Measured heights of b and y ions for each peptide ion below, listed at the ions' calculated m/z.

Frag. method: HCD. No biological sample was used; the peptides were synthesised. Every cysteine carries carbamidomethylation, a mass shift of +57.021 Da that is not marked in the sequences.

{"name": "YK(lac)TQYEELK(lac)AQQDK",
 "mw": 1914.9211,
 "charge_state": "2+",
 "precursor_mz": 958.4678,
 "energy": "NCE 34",
 "peaks": [[147.113, 133, "y(1)"], [262.140, 176, "y(2)"], [364.187, 1000, "b(2)"], [390.198, 237, "y(3)"], [465.234, 352, "b(3)"], [518.257, 329, "y(4)"], [589.294, 896, "y(5)"], [593.293, 75, "b(4)"], [756.356, 56, "b(5)"], [789.410, 558, "y(6)"], [902.494, 357, "y(7)"], [1031.537, 376, "y(8)"], [1160.579, 518, "y(9)"], [1323.643, 480, "y(10)"], [1451.701, 104, "y(11)"], [1552.749, 474, "y(12)"]]}

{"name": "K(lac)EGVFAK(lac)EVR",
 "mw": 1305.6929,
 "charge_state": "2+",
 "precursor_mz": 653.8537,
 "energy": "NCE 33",
 "peaks": [[175.119, 98, "y(1)"], [274.187, 99, "y(2)"], [330.166, 240, "b(2)"], [387.187, 267, "b(3)"], [403.230, 66, "y(3)"], [411.229, 6, "y(6) 2+"], [486.256, 47, "b(4)"], [603.346, 94, "y(4)"], [674.383, 221, "y(5)"], [704.361, 15, "b(6)"], [821.452, 640, "y(6)"], [920.520, 103, "y(7)"], [977.541, 1000, "y(8)"], [1033.520, 5, "b(8)"], [1106.584, 324, "y(9)"]]}

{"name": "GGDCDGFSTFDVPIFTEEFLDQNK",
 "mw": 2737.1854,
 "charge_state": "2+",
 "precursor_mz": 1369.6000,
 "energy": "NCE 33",
 "peaks": [[147.113, 59, "y(1)"], [261.156, 174, "y(2)"], [389.214, 284, "y(3)"], [504.241, 375, "y(4)"], [505.135, 214, "b(5)"], [617.325, 392, "y(5)"], [709.225, 205, "b(7)"], [764.394, 406, "y(6)"], [796.257, 98, "b(8)"], [893.436, 219, "y(7)"], [1022.479, 192, "y(8)"], [1123.527, 203, "y(9)"], [1270.595, 209, "y(10)"], [1480.732, 1000, "y(12)"]]}

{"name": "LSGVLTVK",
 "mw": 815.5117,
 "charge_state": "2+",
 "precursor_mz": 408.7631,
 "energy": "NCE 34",
 "peaks": [[147.113, 748, "y(1)"], [201.123, 177, "b(2)"], [246.181, 353, "y(2)"], [258.145, 415, "b(3)"], [347.229, 587, "y(3)"], [357.213, 1000, "b(4)"], [460.313, 263, "y(4)"], [470.297, 144, "b(5)"], [559.381, 176, "y(5)"], [571.345, 44, "b(6)"], [616.403, 753, "y(6)"], [670.413, 10, "b(7)"]]}

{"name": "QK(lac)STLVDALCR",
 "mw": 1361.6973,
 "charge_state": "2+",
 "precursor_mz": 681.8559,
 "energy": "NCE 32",
 "peaks": [[175.119, 480, "y(1)"], [329.182, 1000, "b(2)"], [416.214, 286, "b(3)"], [448.234, 2, "y(3)"], [517.262, 49, "b(4)"], [517.769, 48, "y(9) 2+"], [519.271, 5, "y(4)"], [630.346, 79, "b(5)"], [729.414, 39, "b(6)"], [846.450, 9, "y(7)"], [915.478, 9, "b(8)"], [947.498, 8, "y(8)"], [1028.562, 3, "b(9)"], [1188.593, 6, "b(10)"]]}

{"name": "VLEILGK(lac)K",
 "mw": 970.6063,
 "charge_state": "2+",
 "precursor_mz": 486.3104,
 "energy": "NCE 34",
 "peaks": [[147.113, 250, "y(1)"], [213.160, 582, "b(2)"], [259.171, 36, "y(4) 2+"], [342.202, 211, "b(3)"], [347.229, 254, "y(2)"], [404.250, 739, "y(3)"], [517.334, 716, "y(4)"], [630.419, 505, "y(5)"], [759.461, 1000, "y(6)"], [872.545, 287, "y(7)"]]}

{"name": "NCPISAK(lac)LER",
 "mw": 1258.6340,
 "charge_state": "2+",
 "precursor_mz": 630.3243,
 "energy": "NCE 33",
 "peaks": [[175.119, 169, "y(1)"], [304.162, 23, "y(2)"], [417.246, 30, "y(3)"], [485.218, 32, "b(4)"], [493.287, 66, "y(8) 2+"], [617.362, 41, "y(4)"], [688.399, 65, "y(5)"], [775.431, 377, "y(6)"], [888.515, 88, "y(7)"], [985.568, 1000, "y(8)"], [1085.530, 14, "b(9)"]]}

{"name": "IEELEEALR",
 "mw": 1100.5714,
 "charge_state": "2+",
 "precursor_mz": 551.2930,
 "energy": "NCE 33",
 "peaks": [[175.119, 498, "y(1)"], [243.134, 401, "b(2)"], [288.203, 158, "y(2)"], [359.240, 113, "y(3)"], [372.177, 142, "b(3)"], [430.230, 70, "y(7) 2+"], [488.283, 240, "y(4)"], [617.325, 514, "y(5)"], [730.409, 187, "y(6)"], [859.452, 1000, "y(7)"], [988.495, 252, "y(8)"]]}

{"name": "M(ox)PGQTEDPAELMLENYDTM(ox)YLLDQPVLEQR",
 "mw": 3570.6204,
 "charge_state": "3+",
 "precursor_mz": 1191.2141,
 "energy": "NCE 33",
 "peaks": [[175.119, 175, "y(1)"], [245.095, 31, "b(2)"], [303.178, 402, "y(2)"], [430.175, 53, "b(4)"], [432.220, 272, "y(3)"], [545.304, 286, "y(4)"], [644.373, 38, "y(5)"], [741.425, 1000, "y(6)"], [775.293, 254, "b(7)"], [869.484, 477, "y(7)"], [943.383, 96, "b(9)"], [984.511, 526, "y(8)"], [1072.425, 415, "b(10)"], [1097.595, 544, "y(9)"], [1185.509, 202, "b(11)"], [1210.679, 294, "y(10)"], [1316.550, 125, "b(12)"], [1373.742, 211, "y(11)"], [1429.634, 84, "b(13)"], [1621.825, 35, "y(13)"], [1736.852, 51, "y(14)"]]}

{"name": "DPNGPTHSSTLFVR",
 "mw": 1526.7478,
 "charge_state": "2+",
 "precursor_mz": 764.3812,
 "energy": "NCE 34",
 "peaks": [[175.119, 341, "y(1)"], [213.087, 105, "b(2)"], [274.187, 58, "y(2)"], [327.130, 44, "b(3)"], [384.151, 128, "b(4)"], [421.256, 103, "y(3)"], [473.759, 219, "y(8) 2+"], [524.283, 42, "y(9) 2+"], [534.340, 74, "y(4)"], [572.809, 175, "y(10) 2+"], [582.252, 26, "b(6)"], [601.320, 548, "y(11) 2+"], [635.388, 86, "y(5)"], [658.341, 285, "y(12) 2+"], [706.868, 1000, "y(13) 2+"], [719.311, 36, "b(7)"], [722.420, 323, "y(6)"], [806.343, 18, "b(8)"], [809.452, 755, "y(7)"], [946.510, 460, "y(8)"], [994.422, 26, "b(10)"], [1047.558, 201, "y(9)"], [1107.506, 47, "b(11)"], [1144.611, 413, "y(10)"], [1201.632, 418, "y(11)"], [1254.575, 31, "b(12)"], [1315.675, 178, "y(12)"], [1353.643, 25, "b(13)"]]}

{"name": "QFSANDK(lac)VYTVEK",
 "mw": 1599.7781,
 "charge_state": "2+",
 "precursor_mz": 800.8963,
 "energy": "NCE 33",
 "peaks": [[147.113, 390, "y(1)"], [276.134, 257, "b(2)"], [276.155, 431, "y(2)"], [363.166, 113, "b(3)"], [375.224, 326, "y(3)"], [476.271, 596, "y(4)"], [639.335, 1000, "y(5)"], [663.273, 67, "b(6)"], [738.403, 373, "y(6)"], [938.519, 260, "y(7)"], [1053.546, 298, "y(8)"], [1167.589, 291, "y(9)"], [1238.626, 181, "y(10)"], [1325.637, 423, "b(11)"], [1325.658, 423, "y(11)"], [1472.727, 42, "y(12)"]]}

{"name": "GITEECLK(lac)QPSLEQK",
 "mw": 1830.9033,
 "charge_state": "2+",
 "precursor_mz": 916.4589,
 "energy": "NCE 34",
 "peaks": [[147.113, 104, "y(1)"], [171.113, 106, "b(2)"], [272.160, 85, "b(3)"], [275.171, 122, "y(2)"], [401.203, 18, "b(4)"], [404.214, 69, "y(3)"], [517.298, 81, "y(4)"], [530.246, 25, "b(5)"], [604.330, 75, "y(5)"], [690.276, 23, "b(6)"], [701.383, 1000, "y(6)"], [829.441, 81, "y(7)"], [1029.557, 242, "y(8)"], [1142.642, 109, "y(9)"]]}

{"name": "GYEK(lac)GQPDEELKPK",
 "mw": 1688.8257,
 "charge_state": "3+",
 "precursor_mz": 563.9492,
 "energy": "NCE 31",
 "peaks": [[147.113, 252, "y(1)"], [221.092, 617, "b(2)"], [244.166, 1000, "y(2)"], [275.629, 19, "b(4) 2+"], [307.697, 6, "y(5) 2+"], [350.135, 148, "b(3)"], [368.169, 52, "b(6) 2+"], [372.261, 143, "y(3)"], [429.732, 17, "y(7) 2+"], [478.258, 619, "y(8) 2+"], [485.345, 170, "y(4)"], [550.251, 64, "b(4)"], [570.798, 153, "y(10) 2+"], [607.272, 31, "b(5)"], [614.387, 134, "y(5)"], [670.856, 27, "y(11) 2+"], [735.331, 156, "b(6)"], [735.378, 41, "y(12) 2+"], [743.430, 229, "y(6)"], [858.457, 135, "y(7)"], [955.509, 604, "y(8)"], [1083.568, 12, "y(9)"], [1140.589, 126, "y(10)"]]}

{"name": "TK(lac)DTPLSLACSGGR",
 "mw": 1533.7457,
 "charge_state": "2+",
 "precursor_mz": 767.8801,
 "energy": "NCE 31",
 "peaks": [[175.119, 127, "y(1)"], [232.140, 39, "y(2)"], [289.162, 31, "y(3)"], [302.171, 1000, "b(2)"], [376.194, 92, "y(4)"], [417.198, 304, "b(3)"], [500.271, 2, "b(9) 2+"], [518.246, 124, "b(4)"], [615.298, 7, "b(5)"], [717.356, 7, "y(13) 2+"], [728.383, 6, "b(6)"], [815.415, 28, "b(7)"], [928.499, 17, "b(8)"], [1017.515, 4, "y(10)"], [1233.589, 4, "y(12)"]]}